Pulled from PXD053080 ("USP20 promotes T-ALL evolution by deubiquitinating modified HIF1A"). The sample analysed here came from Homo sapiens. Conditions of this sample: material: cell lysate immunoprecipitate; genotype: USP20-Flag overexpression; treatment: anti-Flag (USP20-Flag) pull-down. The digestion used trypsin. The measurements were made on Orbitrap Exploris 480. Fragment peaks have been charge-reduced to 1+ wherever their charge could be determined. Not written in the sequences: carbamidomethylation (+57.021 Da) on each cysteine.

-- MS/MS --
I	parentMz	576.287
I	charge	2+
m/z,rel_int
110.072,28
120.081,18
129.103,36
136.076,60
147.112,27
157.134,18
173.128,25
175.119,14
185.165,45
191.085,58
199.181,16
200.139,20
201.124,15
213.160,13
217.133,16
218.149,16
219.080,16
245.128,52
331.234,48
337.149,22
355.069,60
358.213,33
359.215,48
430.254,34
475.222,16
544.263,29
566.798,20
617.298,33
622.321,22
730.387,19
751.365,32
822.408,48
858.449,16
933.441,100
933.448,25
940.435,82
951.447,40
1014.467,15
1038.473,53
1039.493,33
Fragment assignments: {"147.112": "y1 +K", "622.321": "y5", "751.365": "y6 +E", "822.408": "y7 +A", "951.447": "y8 +E", "1038.473": "y9 +S", "201.124": "b2 +IS", "129.103": "y1-H2O", "933.441": "y8-H2O", "173.128": "a2"}
Peptide: ISEAETLCTK 99%
PTMs: only the fixed ones
Matched intensity: 30%
Bonds covered: 6 of 9
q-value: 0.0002
Protein: Superkiller complex protein 3 (SKIC3, Q6PGP7)
Position in protein: 1342-1351
Measured neutral mass: 1150.559 Da